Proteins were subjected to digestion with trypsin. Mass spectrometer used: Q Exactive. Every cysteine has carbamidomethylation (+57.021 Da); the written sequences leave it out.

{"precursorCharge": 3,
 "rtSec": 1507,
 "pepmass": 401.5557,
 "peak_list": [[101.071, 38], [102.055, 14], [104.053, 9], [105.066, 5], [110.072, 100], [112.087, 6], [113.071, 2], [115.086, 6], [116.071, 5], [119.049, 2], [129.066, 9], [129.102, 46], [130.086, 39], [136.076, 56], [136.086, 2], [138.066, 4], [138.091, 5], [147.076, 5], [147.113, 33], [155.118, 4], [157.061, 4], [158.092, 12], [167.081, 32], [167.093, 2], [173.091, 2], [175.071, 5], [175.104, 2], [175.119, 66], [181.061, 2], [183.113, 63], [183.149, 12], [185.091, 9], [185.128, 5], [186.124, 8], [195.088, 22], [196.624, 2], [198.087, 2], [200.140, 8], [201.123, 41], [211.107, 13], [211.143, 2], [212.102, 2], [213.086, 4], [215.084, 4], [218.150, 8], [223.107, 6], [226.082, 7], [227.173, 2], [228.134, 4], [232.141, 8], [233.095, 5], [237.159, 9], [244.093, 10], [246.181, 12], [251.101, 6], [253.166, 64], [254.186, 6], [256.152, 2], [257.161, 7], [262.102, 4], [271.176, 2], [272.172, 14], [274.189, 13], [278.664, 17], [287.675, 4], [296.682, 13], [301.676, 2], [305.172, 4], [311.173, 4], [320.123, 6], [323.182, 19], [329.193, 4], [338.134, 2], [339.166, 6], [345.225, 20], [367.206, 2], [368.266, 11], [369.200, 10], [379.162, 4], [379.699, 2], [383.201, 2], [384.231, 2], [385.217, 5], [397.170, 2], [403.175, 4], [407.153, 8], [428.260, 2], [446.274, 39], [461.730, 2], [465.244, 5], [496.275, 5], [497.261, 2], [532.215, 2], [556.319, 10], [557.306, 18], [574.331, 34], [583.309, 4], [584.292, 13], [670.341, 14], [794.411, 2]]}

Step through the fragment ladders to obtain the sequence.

The precursor at m/z 401.5557 with charge 3+ has a neutral mass of 1201.645 Da.

y ions, from the C-terminus, starting at water plus a proton (19.018):
y1 147.113: +128.095 = K
y2 246.181: +99.068 = V
y4 496.275: +250.094 = a gap (could be S + Y, in either order)
y5 583.309: +87.034 = S
y6 670.341: +87.032 = S
Delta mass, final y ion to intact peptide (MH+): 532.31 = an unread stretch

b ions: N-terminus first, starting mass one proton (1.007):
b2 195.088: +194.081 = a gap (could be G + H, in either order)
b3 323.182: +128.094 = K
b(n) 794.411: +471.229 = an unread stretch
Last b ion to MH+ minus water: 390.23 = an unread stretch

Between the cleavages of b 323.182 and y 670.341, by the precursor mass: 210.14 = a gap (could be L/I + P, in either order)
Between the cleavages of b 794.411 and y 496.275, by the precursor mass: 87.03 = S
Between the cleavages of b 794.411 and y 246.181, by the precursor mass: 163.07 = Y

Reading, N- to C-terminus: [gap 194.081]K[gap 210.14]SSSYVK (unresolved stretches are given as masses).

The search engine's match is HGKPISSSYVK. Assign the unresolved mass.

HG accounts for the 194.081 gap (calc. 194.080).
PI accounts for the 210.14 gap (calc. 210.137).
Whole peptide: calculated 1201.646 Da, measured 1201.645.

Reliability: firm, 99%
Peak annotations:
147.113,y1 +K
246.181,y2 +V
496.275,y4 +SY
583.309,y5 +S
670.341,y6 +S
195.088,b2 +HG
323.182,b3 +K
794.411,b8
129.102,y1-H2O
130.086,y1-NH3
305.172,b3-H2O
301.676,b6-H2O++
167.093,a2
244.093,internal-SSS-H2O
262.102,internal-SSS
320.123,internal-SSY-H2O
338.134,internal-SSY
110.072,immonium H
136.076,immonium Y